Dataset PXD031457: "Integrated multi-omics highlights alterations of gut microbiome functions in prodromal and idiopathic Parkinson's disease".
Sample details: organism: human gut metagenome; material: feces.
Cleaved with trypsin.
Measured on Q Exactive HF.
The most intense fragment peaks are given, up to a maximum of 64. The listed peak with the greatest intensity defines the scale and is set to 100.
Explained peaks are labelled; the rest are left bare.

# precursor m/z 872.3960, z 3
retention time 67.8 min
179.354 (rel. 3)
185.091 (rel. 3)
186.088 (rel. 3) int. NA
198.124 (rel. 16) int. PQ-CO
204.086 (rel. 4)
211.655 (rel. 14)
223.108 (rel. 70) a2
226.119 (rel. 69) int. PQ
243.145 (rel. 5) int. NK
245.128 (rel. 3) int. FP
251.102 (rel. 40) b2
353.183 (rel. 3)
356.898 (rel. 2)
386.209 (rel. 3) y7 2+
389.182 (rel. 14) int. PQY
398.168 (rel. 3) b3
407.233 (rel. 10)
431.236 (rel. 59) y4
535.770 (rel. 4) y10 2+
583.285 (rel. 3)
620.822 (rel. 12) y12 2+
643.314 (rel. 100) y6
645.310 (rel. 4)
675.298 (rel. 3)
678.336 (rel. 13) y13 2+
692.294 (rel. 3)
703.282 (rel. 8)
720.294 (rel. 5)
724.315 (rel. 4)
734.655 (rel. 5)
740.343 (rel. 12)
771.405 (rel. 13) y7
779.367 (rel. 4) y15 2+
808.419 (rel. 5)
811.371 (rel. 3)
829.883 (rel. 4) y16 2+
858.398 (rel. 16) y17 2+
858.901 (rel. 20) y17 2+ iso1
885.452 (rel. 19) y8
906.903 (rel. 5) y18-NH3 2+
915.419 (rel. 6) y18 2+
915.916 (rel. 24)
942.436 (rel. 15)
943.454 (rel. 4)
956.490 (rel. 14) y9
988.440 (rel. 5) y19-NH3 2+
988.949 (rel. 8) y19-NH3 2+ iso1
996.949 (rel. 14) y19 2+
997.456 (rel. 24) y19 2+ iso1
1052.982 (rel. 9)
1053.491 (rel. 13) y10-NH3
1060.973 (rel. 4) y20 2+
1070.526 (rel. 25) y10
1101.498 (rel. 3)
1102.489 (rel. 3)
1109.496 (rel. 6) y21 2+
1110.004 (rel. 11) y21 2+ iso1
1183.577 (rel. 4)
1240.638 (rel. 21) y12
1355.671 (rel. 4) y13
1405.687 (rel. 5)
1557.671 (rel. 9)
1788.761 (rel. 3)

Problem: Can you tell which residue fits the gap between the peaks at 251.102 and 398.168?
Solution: Delta = 147.066; match: phenylalanine (F) (residue mass 147.068).

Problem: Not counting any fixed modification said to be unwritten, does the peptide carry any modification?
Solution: No, none.

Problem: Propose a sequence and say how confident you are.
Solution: {"SYFPQYNGTSDDGINANKPDGQAR": "confident, 99%"}